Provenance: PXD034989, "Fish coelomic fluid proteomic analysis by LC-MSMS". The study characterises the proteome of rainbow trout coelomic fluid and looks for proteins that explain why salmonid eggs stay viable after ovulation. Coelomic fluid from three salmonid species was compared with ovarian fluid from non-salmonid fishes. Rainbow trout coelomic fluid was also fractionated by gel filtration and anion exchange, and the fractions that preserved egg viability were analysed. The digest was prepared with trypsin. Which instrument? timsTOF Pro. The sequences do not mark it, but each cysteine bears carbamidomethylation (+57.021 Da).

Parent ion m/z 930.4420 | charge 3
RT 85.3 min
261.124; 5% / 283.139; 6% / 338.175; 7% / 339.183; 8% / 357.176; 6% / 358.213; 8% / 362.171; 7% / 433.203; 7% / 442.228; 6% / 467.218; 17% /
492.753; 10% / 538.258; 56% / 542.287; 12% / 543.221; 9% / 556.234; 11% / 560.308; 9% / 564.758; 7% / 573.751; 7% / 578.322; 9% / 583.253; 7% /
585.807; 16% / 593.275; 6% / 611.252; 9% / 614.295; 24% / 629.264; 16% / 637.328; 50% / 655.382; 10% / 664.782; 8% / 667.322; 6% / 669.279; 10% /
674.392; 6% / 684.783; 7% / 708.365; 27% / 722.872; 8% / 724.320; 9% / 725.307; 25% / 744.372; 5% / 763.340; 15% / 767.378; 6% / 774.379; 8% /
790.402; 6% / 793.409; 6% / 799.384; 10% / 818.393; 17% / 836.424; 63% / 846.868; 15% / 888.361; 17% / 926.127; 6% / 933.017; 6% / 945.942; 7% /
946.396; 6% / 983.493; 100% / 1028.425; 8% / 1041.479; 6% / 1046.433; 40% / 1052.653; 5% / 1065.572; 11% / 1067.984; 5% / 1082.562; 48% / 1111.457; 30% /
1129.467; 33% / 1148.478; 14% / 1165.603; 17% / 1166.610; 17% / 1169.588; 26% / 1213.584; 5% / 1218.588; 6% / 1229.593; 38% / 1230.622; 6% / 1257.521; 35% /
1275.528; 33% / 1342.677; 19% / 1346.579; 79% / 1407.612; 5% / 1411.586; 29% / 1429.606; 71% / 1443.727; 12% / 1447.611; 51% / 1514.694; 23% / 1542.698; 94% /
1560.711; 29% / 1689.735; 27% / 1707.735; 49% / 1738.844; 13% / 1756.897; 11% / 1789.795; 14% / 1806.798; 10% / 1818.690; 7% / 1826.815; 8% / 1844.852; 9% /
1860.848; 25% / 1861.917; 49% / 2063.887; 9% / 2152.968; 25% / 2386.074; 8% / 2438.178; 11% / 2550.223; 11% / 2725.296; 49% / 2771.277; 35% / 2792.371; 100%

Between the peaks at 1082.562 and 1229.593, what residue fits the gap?
Observed 147.031, residue mass 147.035, matched to methionine (M) with oxidation.

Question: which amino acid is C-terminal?
Arginine, R.

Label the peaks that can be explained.
- y(3)+, 467.22
- y(4)+, 538.26
- y(5)+, 637.33
- y(6)+, 708.37
- y(7)+, 836.42
- y(8)+, 983.49
- y(9)+, 1082.56
- y(10)+, 1229.59
- y(11)+, 1342.68
- y(12)+, 1443.73
- y(23)+, 2550.22
- b(5)+, 611.25
- b(7)+, 725.31
- b(8)+, 888.36
- b(10)+, 1046.43
- b(12)+, 1275.53
- b(13)+, 1346.58
- b(14)+, 1447.61
- b(14)++, 724.32
- b(15)+, 1560.71
- b(16)+, 1707.74
- b(17)+, 1806.80
- b(19)++, 1041.48
- b(20)+, 2152.97
- y(4)-NH3++, 261.12
- y(10)-CH4SO+, 1165.60
- b(10)-H2O+, 1028.43
- b(11)-H2O+, 1129.47
- b(12)-H2O+, 1257.52
- b(12)-H2O++, 629.26
- b(13)-H2O++, 664.78
- b(14)-H2O+, 1429.61
- b(15)-H2O+, 1542.70
- b(16)-H2O+, 1689.74
- b(17)-NH3+, 1789.80
- b(19)-H2O+, 2063.89
- b(20)-H2O++, 1067.98
- a(3)+, 283.14
- internal TIM[+15.9949], 362.17
- y(10)-CH4SO+ iso1, 1166.61

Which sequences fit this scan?
[-17.0265]-QQAHYGGYGTTQATIM[+15.9949]VFQAVAEYR
Confidence: 0.99

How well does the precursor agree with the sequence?
Against the calculated m/z of 930.4378, the error is +4.5 ppm.

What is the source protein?
Complement C3-like (A0A8C1WWL9, Cyprinus carpio), residues 1254 to 1278 (not unique: other genes encoding it, 14).